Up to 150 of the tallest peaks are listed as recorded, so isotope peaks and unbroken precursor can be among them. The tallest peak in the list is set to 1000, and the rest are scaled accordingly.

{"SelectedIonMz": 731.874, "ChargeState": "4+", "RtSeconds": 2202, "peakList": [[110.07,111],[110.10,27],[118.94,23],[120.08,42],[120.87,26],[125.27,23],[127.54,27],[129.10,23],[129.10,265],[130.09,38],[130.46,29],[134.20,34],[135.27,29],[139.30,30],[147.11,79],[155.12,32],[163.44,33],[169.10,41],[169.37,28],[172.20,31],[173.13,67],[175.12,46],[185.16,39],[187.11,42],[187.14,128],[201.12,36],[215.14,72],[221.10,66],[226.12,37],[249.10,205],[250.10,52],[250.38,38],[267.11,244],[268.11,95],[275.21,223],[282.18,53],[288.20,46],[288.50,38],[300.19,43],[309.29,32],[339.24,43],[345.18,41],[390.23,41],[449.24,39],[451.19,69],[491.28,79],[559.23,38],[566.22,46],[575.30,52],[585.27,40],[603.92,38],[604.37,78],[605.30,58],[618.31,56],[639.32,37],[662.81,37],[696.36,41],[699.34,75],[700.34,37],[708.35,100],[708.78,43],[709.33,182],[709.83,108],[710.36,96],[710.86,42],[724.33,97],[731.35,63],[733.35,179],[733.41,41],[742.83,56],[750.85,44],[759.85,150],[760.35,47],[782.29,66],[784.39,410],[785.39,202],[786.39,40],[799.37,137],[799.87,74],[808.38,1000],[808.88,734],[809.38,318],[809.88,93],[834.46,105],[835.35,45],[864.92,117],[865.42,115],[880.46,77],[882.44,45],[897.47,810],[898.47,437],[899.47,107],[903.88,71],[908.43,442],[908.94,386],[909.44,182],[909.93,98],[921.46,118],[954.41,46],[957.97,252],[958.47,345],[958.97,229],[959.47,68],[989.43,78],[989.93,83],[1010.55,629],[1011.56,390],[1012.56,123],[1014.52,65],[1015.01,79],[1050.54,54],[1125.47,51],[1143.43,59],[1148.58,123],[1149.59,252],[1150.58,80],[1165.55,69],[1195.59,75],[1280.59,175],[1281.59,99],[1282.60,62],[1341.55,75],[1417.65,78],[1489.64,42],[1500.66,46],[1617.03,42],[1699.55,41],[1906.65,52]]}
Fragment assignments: 808.38: y14^2; 897.47: b8; 808.88: y14^2 isotope; 1010.55: b9; 908.43: y16^2; 898.47: b8 isotope; 784.39: b7; 1011.56: b9 isotope; 908.94: y16^2 isotope; 958.47: y17^2 isotope; 809.38: y14^2 2nd isotope; 129.10: y1-H2O; 957.97: y17^2; 958.97: y17^2 2nd isotope; 275.21: y2; 785.39: b7 isotope; 709.33: y12^2; 909.44: y16^2 2nd isotope; 1280.59: y11; 759.85: y13^2; 799.37: y14-H2O^2; 187.14: IT-CO internal; 1012.56: b9 2nd isotope; 864.92: y15^2; 865.42: y15^2 isotope; 110.07: imm. H; 709.83: y12^2 isotope; 899.47: b8 2nd isotope; 834.46: y7; 1281.59: y11 isotope; 909.93: y16^2 3rd isotope; 809.88: y14^2 3rd isotope; 1015.01: y18^2 isotope; 147.11: y1; 491.28: y4; 1417.65: y12; 604.37: y5; 880.46: b16^2; 799.87: y14-H2O^2 isotope; 215.14: IT internal; 451.19: PTHD internal; 1165.55: y10; 959.47: y17^2 3rd isotope; 173.13: SL-CO internal; 1014.52: y18^2; 1282.60: y11 2nd isotope; 1050.54: y9; 282.18: LVS-H2O internal; 760.35: y13^2 isotope; 566.22: PTHDD internal; 750.85: y13-H2O^2; 339.24: b3; 300.19: LVS internal; 187.11: y3-NH3^2; 390.23: y3; 345.18: TDK internal; 786.39: b7 2nd isotope; 449.24: b8^2; 130.09: y1-NH3; 201.12: SL internal
Matches:
#1 KPINDTDLLVSLPTHDDTDTEITDKK (secure)
Monoisotopic mass: 2923.4662 Da; Bond coverage: 18 of 25; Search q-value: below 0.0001; Protein match: DNA 3'-5' helicase (PIOMA14_I_0270, A0A0S3UH12); Position in protein: 631-656; Precursor neutral mass: 2923.467 Da

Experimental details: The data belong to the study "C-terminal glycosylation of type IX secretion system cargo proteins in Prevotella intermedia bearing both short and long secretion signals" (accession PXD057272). The origin of the sample is Prevotella intermedia ATCC 25611 = DSM 20706. Recorded for this sample: strain: ATCC 25611; medium: brain-heart infusion and tryptic soy broth with hemin, vitamin K and cysteine; time: 24 h growth. Proteins were proteolysed with trypsin. MS instrument: Orbitrap Fusion Lumos.